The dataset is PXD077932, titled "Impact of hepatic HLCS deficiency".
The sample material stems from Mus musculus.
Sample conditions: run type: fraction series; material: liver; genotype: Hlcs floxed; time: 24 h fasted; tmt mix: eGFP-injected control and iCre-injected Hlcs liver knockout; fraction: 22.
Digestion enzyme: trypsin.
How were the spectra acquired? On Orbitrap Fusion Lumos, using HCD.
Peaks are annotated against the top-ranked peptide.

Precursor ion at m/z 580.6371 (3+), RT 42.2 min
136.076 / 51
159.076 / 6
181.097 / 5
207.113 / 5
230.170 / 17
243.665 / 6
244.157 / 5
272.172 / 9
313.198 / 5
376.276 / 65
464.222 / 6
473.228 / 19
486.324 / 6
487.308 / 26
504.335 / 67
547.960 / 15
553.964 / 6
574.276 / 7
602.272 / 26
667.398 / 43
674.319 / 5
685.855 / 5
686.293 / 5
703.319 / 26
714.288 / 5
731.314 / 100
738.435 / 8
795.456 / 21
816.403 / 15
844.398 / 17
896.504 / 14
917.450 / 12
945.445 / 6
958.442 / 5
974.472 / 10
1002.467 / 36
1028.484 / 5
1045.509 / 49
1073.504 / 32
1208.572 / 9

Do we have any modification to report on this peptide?
Yes, the peptide has carbamidomethylation on C4 and a TMT 6/10/11-plex tag on K13.

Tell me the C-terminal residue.
K, lysine.

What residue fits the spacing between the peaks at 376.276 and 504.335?
A difference of 128.059 is observed; it matches glutamine (Q), residue mass 128.059.

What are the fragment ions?
376.276 is y1; 504.335 is y2; 667.398 is y3; 738.435 is y4; 795.456 is y5; 896.504 is y6; 313.198 is b3; 473.228 is b4; 602.272 is b5; 731.314 is b6; 844.398 is b7; 945.445 is b8; 1002.467 is b9; 1073.504 is b10; 486.324 is y2-H2O; 487.308 is y2-NH3; 244.157 is y2-NH3++; 714.288 is b6-NH3; 464.222 is b8-H2O++; 574.276 is a5; 703.319 is a6; 816.403 is a7; 917.450 is a8; 974.472 is a9; 1045.509 is a10; 159.076 is int(TG); 136.076 is Imm-Y; 230.170 is intact tag

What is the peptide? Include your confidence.
RGVC(cam)EEITGAYQK(tmt)
Match probability: 99%
Other candidates: none found

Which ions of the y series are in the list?
y1, y2, y3, y4, y5 and y6.